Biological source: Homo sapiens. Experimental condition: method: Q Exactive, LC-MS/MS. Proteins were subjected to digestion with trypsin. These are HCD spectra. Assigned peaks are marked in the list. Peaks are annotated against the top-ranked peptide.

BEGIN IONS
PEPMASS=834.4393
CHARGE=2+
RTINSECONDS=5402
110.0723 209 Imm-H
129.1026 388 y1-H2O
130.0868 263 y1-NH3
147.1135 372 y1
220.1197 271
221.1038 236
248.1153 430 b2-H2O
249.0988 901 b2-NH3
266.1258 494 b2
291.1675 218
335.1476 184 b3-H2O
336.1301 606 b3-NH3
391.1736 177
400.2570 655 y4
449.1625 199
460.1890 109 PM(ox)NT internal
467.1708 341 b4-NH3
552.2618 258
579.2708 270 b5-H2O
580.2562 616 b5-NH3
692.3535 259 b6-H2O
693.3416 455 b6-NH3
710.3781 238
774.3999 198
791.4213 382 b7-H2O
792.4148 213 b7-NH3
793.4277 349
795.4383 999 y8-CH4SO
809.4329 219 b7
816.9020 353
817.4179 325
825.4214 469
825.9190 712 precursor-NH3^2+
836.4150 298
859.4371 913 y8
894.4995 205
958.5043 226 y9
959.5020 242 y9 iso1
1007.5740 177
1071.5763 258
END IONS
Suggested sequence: QHSMILVPM(ox)NTPGVK
P(correct): 0.90
Competing matches: none found
Modifications: oxidation on M9; Theoretical neutral mass: 1666.8535 Da; Precursor error: +6.3 ppm; Bond coverage: 5 of 14; Precursor neutral mass: 1666.864 Da